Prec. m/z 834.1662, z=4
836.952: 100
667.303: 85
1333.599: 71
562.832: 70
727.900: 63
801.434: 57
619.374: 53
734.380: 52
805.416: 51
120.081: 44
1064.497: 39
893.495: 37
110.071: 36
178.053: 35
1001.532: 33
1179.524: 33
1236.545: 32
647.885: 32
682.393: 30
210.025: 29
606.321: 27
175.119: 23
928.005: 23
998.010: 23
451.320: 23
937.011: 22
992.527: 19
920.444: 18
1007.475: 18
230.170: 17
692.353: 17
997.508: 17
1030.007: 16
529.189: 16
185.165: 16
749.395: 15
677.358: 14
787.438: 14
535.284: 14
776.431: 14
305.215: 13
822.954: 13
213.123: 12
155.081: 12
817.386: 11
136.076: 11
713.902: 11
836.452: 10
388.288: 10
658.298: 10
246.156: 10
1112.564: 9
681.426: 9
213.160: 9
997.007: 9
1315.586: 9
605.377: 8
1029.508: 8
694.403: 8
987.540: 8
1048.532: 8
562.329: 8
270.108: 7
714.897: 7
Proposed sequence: (tmtpro)-TNGDK(tmtpro)IGC(cam)FALSEPGNGSDAGAASTTAR (0.90)
Formula: C126[13C]14H227N37[15N]4O50S; Calculated mass: 3332.6552 Da; Matched intensity: 56%; Backbone bonds with an ion: 20 of 27; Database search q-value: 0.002; Source protein: Short-chain specific acyl-CoA dehydrogenase, mitochondrial (Acads, Q07417); Neutral mass: 3332.636 Da; Specificity: one end was not made by the enzyme; Residues the ladder does not order: T1-D4, P14-N16, S24-T26
Peak annotations:
* 120.081 = F immonium
* 155.081 = PG internal
* 175.119 = y1+
* 246.156 = y2+
* 305.215 = intact tag
* 535.284 = y5+
* 562.832 = b5++
* 606.321 = y6+
* 619.374 = b6++
* 647.885 = b7++
* 658.298 = y15-NH3++
* 677.358 = y7+
* 692.353 = b4+
* 727.900 = b8++
* 734.380 = y8+
* 801.434 = b9++
* 805.416 = y9+
* 836.952 = b10++
* 893.495 = b11++
* 920.444 = y10+
* 928.005 = b12-H2O++
* 937.011 = b12++
* 992.527 = b13-H2O++
* 1001.532 = b13++
* 1007.475 = y11+
* 1064.497 = y12+
* 1315.586 = y15-NH3+

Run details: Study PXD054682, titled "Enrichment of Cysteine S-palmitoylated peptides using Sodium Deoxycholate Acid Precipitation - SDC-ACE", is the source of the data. The study covers Acyrthosiphon pisum and Mus musculus. The study introduces SDC-ACE, an enrichment method for S-palmitoylated peptides based on their co-precipitation with sodium deoxycholate under acidic conditions. It is applied to mouse brain, to six mouse tissues compared by TMTpro labelling, and to brains of diabetic db/db mice versus wild type. Recorded for this sample: material: tissue membrane protein fraction (pooled TMT mix of six tissues); tmt channels: kidney, heart, brain, liver, brown adipose tissue, white adipose tissue (2 replicates each), tissue mixture; extract: SDC-ACE enriched de-palmitoylated peptides; method: TMTpro labelling, high pH RP fractionation, Orbitrap Exploris 480, HCD; fraction: high pH fraction 05. enzyme=trypsin. Note that fragmentation was by HCD.